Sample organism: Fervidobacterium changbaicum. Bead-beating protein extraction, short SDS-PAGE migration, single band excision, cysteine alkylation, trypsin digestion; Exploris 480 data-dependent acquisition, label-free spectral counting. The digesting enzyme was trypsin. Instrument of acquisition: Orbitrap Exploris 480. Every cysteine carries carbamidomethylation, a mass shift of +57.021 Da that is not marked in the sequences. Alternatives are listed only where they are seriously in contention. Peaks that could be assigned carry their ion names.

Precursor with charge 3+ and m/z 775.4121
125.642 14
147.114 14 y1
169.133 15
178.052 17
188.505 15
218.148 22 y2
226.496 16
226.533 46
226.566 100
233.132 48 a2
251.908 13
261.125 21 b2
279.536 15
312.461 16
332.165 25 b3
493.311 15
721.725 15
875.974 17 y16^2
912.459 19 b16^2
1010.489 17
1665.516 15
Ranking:
1. M[+15.9949]LAELAVNDPVSFKEYVAIAK: probable
Mods: oxidation on M1
Elemental formula: C106H170N24O32S
Theoretical neutral mass: 2323.2134 Da
Matched intensity: 34%
Bonds covered: 6 of 20